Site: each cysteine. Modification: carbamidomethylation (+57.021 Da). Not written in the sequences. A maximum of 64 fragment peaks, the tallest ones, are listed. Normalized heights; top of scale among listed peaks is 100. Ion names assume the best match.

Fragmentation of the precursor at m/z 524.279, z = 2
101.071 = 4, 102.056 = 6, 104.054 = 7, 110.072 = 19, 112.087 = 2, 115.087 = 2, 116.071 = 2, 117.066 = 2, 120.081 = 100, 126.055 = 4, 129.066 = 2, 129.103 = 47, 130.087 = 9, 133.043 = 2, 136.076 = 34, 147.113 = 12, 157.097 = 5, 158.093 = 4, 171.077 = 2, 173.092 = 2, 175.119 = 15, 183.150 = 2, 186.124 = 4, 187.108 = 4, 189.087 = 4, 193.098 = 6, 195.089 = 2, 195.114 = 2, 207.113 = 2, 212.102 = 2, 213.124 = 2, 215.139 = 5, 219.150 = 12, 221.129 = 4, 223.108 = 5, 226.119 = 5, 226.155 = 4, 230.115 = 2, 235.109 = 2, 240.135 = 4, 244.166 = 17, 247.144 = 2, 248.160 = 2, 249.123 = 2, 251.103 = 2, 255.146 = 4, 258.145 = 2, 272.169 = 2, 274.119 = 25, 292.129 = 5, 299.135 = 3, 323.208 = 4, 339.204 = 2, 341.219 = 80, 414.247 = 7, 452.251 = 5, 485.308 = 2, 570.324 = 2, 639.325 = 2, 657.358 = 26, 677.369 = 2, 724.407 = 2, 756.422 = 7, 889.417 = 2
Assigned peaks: 147.113 (y1); 244.166 (y2); 341.219 (y3); 570.324 (y5); 657.358 (y6); 756.422 (y7); 452.251 (y8++); 292.129 (b3); 129.103 (y1-H2O); 130.087 (y1-NH3); 226.155 (y2-H2O); 323.208 (y3-H2O); 274.119 (b3-H2O); 117.066 (a2); 171.077 (internal ST-H2O); 187.108 (internal VS); 189.087 (internal ST); 195.114 (internal PP); 207.113 (internal SF-CO); 212.102 (internal TQ-H2O); 219.150 (internal FV-CO); 226.119 (internal QP); 230.115 (internal TQ); 235.109 (internal SF); 247.144 (internal FV); 101.071 (immonium Q); 120.081 (immonium F)
Peptide matches:
- GSFVSTQPPK 0.99
Modified residues: none
Calculated monoisotopic mass: 1046.5397 Da
Intensity explained: 69%
Backbone bonds with an ion: 7 of 9
Taxon: Neurospora crassa
Precursor neutral mass: 1046.543 Da

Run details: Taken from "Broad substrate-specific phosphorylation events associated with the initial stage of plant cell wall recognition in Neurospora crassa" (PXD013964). Source species: Neurospora crassa. Sample details: strain: FGSC 2489; genotype: wild type; medium: Vogel's salts, pre-grown on 2% sucrose; treatment: D-galacturonic acid + L-rhamnose; dose: 1 mM each; time: 2 minute. enzyme=trypsin. Which instrument? Q Exactive.